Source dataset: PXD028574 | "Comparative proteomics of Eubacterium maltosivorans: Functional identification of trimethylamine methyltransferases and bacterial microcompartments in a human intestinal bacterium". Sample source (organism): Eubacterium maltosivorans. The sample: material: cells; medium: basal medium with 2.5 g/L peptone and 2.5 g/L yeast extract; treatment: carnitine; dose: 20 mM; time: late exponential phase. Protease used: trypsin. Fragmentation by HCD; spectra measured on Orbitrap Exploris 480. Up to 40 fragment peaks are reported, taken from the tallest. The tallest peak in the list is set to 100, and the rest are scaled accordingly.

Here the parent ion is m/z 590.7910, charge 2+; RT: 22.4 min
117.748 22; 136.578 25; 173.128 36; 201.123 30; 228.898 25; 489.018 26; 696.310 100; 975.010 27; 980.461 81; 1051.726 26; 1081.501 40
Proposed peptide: VTGNINEFMR
Estimated probability: 90%
Other candidates: none
Modified residues: none
Theoretical neutral mass: 1179.5706 Da
Error: -2.7 ppm
Share of listed intensity explained: 66%
Bond coverage: 3 of 9
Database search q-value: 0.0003
From protein: Acetolactate synthase (ilvB, A0A4P9C821)
Location: 288-297
Organism: Eubacterium maltosivorans
Neutral mass: 1179.567 Da
What each peak is: 696.31 y5, 980.46 y8, 1081.50 y9, 201.12 b2, 173.13 a2